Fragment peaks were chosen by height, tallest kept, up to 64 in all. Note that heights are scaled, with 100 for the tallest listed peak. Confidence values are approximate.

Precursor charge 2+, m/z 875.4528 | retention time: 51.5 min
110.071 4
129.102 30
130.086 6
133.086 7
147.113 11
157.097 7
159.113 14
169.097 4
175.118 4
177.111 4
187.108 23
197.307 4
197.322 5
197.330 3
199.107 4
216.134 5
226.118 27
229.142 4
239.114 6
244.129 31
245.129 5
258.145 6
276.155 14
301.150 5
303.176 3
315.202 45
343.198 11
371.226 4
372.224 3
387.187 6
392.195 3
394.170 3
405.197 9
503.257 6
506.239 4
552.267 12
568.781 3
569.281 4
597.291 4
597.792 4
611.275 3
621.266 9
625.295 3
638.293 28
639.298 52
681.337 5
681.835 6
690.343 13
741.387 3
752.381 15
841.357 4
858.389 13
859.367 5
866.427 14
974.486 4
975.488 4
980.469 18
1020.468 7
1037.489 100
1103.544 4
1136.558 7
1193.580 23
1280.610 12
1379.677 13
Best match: TIRVSGVGNNISFEEK
Probability: 90%
Modified residues: none
Formula: C75H124N22O26
Bonds covered: 13 of 15
Protein: Alpha-2-macroglobulin-like protein 1 (A2ML1, A8K2U0)
Order taken from the database: T1-R3
Fragment matches:
ion	m/z
y1	147.11
y2	276.16
y3	405.20
y4	552.27
y5	639.30
y6	752.38
y7	866.43
y8	980.47
y9	1037.49
y10	1136.56
y10 2+	568.78
y11	1193.58
y11 2+	597.29
y12	1280.61
y13	1379.68
y13 2+	690.34
y1-H2O	129.10
y1-NH3	130.09
y2-H2O	258.15
y3-H2O	387.19
y9-NH3	1020.47
y13-H2O 2+	681.34
y13-NH3 2+	681.84
int. GV	157.10
int. VS-CO	159.11
int. VS-H2O	169.10
int. VS	187.11
int. VSG-H2O	226.12
int. VSG	244.13
int. SGVG	301.15
int. VSGV	343.20
y10 2+ isotope	569.28
y11 2+ isotope	597.79

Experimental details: The sample under study is from Homo sapiens. Sample details: material: saliva; clinical group: healthy; fraction: 5. Precursors were fragmented using HCD.